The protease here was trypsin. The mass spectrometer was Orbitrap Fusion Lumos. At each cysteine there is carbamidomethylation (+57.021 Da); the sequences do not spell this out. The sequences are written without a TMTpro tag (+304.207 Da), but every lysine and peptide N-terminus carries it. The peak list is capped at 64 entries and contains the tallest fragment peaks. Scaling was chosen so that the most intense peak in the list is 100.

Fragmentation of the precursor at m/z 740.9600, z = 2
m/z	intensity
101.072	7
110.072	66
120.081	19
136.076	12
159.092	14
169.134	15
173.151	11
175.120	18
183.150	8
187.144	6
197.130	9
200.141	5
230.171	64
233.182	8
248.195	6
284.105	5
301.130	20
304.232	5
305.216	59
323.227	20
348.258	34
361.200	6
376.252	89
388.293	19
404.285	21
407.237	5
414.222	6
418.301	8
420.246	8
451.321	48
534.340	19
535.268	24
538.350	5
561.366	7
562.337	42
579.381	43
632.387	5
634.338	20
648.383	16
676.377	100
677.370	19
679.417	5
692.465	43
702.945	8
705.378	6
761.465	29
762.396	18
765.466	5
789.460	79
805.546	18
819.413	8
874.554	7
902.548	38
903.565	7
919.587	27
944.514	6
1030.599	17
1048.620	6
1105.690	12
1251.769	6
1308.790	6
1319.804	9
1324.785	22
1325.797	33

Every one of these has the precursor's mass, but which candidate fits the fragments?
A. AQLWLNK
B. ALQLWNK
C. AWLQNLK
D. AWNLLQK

Answer: D
Series b and y, matched ions: 4 for A, 4 for B, 6 for C and 12 for D.

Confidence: 99%
Fragment matches:
y1	451.32
y2	579.38
y3	692.47
y4	805.55
y5	919.59
y6	1105.69
b1	376.25
b2	562.34
b3	676.38
b4	789.46
b5	902.55
b6	1030.60
y2-H2O	561.37
a1	348.26
a2	534.34
a3	648.38
a4	761.47
a5	874.55
int. WN	301.13
imm(Q)	101.07
imm(W)	159.09
intact tag	305.22